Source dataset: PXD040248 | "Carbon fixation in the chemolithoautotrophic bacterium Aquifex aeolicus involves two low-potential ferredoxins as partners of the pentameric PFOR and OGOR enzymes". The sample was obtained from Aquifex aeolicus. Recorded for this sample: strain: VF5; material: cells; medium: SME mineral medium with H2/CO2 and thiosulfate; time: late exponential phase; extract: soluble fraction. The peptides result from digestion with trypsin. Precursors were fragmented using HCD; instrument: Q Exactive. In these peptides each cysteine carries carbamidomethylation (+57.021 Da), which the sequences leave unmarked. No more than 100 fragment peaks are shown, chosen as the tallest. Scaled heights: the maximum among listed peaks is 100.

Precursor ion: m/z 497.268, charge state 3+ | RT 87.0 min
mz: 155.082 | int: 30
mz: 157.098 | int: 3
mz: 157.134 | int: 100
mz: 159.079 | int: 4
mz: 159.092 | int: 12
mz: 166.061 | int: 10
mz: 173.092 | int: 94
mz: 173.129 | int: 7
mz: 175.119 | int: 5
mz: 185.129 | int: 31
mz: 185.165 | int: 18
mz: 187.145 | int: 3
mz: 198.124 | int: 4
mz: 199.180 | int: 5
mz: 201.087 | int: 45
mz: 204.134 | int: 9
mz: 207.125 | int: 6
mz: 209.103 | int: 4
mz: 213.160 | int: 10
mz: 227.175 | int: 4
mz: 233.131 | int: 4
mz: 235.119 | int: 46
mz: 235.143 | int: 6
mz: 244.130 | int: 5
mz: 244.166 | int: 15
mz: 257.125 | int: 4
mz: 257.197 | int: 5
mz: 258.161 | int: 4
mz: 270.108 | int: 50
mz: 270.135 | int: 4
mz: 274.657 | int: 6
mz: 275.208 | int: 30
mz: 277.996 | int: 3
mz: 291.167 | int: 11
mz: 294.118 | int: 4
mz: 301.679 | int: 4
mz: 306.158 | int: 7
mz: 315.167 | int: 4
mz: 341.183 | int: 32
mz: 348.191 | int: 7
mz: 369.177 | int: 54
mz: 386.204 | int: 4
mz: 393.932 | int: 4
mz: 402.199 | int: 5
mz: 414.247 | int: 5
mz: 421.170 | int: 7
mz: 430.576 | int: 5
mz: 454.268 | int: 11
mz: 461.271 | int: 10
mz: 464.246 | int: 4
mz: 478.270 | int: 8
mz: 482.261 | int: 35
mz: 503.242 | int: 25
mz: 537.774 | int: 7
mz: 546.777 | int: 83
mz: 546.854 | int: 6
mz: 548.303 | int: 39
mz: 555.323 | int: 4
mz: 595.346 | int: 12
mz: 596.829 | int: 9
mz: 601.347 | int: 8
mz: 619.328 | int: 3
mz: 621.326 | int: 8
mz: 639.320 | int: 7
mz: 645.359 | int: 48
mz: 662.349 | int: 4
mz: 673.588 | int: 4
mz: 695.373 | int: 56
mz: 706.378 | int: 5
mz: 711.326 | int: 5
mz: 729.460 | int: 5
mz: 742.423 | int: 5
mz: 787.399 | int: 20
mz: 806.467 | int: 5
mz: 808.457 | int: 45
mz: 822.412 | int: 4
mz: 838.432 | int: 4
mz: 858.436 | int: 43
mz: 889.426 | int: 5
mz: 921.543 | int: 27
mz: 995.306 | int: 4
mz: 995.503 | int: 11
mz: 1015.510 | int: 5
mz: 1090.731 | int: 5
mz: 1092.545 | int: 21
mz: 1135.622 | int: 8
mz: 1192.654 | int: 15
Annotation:
* 173.092 = a2+
* 695.373 = y6+
* 369.177 = internal PGDV
* 270.108 = internal PGD
* 645.359 = y12++
* 808.457 = y7+
* 201.087 = b2+
* 548.303 = y5+
* 482.261 = internal PGDVI
* 275.208 = y2+
* 921.543 = y8+
* 1192.654 = y11+
* 595.346 = internal PGDVIL
* 461.271 = y4+
* 596.829 = y11++
* 1135.622 = y10+
* 421.170 = internal FSAD
* 348.191 = y6++
* 274.657 = y5++
* 430.576 = y12+++
* 257.197 = y2-H2O+
* 402.199 = internal SADK
* 315.167 = internal ADK
Candidate: AEPGDVILFSADKK
Conf.: 99%
Chemical formula: C67H108N16O22
Intensity explained: 45%
Bonds covered: 9 of 13
Source protein: Aspartate--tRNA(Asp/Asn) ligase (aspS, O67589)
Position in protein: 391-404
Organism: Aquifex aeolicus
Residues whose order the peaks leave open: A1-E2, D5-V6, A11-D12
Apparently also in the isolation window: AILVPHAGYIYSGK, 3+, precursor 496.95. Ions: b2+ 185.129, y2+ 204.134, y3+ 291.167, y7+ 787.399, y8+ 858.436, y10+ 1092.545